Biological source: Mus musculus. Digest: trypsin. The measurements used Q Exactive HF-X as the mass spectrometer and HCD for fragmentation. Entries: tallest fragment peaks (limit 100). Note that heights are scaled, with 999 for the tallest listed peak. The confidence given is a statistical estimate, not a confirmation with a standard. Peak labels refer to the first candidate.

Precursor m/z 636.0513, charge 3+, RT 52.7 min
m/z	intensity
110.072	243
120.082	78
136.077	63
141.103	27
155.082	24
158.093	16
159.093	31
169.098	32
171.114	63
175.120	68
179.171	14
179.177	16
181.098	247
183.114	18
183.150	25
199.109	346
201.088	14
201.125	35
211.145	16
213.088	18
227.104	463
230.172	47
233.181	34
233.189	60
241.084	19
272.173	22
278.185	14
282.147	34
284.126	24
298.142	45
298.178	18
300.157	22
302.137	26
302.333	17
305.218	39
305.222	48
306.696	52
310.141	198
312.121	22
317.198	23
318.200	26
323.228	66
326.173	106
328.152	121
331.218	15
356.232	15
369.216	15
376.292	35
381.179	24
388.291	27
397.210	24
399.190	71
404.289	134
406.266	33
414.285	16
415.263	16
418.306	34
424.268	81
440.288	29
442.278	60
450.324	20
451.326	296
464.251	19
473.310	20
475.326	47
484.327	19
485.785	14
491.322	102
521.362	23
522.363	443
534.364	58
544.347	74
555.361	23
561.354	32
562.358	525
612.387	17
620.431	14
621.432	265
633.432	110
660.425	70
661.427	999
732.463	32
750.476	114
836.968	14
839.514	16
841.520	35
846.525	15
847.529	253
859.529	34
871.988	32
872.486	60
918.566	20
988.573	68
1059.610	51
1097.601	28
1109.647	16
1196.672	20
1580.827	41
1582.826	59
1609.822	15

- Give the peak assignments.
  AP-28 internal (141.103) | AP internal (169.098) | AV internal (171.114) | PT-18 internal (181.098) | PT internal (199.109) | EA internal (201.088) | PE internal (227.104) | EVA-18 internal (282.147) | TEA-18 internal (284.126) | EAP internal (298.142) | VPT internal (298.178) | EVA internal (300.157) | TEA internal (302.137) | cleaved tag (305.218) | PTE-18 internal (310.141) | PEV internal (326.173) | PTE internal (328.152) | AVPT internal (369.216) | a1 (376.292) | APEV internal (397.210) | PTEA internal (399.190) | b1 (404.289) | y5-18^2 (415.263) | y5^2 (424.268) | y1 (451.326) | b2-18 (473.310) | b2 (491.322) | y2 (522.363) | a3 (534.364) | b3-18 (544.347) | b3 (562.358) | y3 (621.432) | a4 (633.432) | b4 (661.427) | y4-18 (732.463) | y4 (750.476) | b6-18 (841.520) | y5 (847.529) | b6 (859.529) | y6 (918.566) | b7 (988.573) | b8 (1059.610)

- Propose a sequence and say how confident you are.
  (tmtpro)-VSAVPTEAPEVAK(tmtpro)
Estimated confidence: 99%

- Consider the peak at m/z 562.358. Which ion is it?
  Ion b3 is the peak at m/z 562.358: the first 3 residues (VSA), charge 1+.